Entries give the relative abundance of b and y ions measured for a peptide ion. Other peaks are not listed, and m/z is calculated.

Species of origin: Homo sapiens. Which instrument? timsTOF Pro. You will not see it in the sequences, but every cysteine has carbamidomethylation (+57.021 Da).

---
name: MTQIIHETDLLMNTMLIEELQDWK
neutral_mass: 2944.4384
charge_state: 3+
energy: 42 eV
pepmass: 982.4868
mass: [361.154,448.219,474.238,535.253,576.278,591.795,648.337,652.831,689.362,713.857,760.377,770.879,818.404,821.402,853.424,886.923,943.465,947.447,1060.531,1069.498,1129.049,1173.615,1182.582,1295.666,1304.656,1405.703,1426.707]
intensity: [305,485,310,694,293,643,502,547,525,536,277,655,333,999,384,655,717,372,282,322,305,570,119,56,423,344,107]
label: ["b3","y3","b4","b9²⁺","y4","b10²⁺","b11²⁺","y10²⁺","y5","b12²⁺","y12²⁺","b13²⁺","y6","b14²⁺","b7","b15²⁺","b16²⁺","y7","y8","b9","b19²⁺","y9","b10","b11","y10","y11","b12"]

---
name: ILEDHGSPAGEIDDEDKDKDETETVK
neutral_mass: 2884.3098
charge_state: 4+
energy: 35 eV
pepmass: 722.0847
mass: [425.209,460.727,596.806,665.325,706.362,718.841,752.357,776.355,821.389,833.868,890.410,954.931,983.442,1018.961,1106.511,1192.606]
intensity: [731,600,522,307,548,751,751,568,359,705,653,457,999,522,170,222]
label: ["b8²⁺","b9²⁺","y10²⁺","b6","y6","y12²⁺","b7","y13²⁺","y7","y14²⁺","y15²⁺","y16²⁺","y17²⁺","y18²⁺","b11","y10"]

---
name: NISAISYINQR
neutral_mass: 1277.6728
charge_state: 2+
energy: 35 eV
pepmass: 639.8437
mass: [417.220,499.287,693.368,780.400,893.484,964.521,1051.553]
intensity: [535,741,541,999,374,232,271]
label: ["y3","b5","y5","y6","y7","y8","y9"]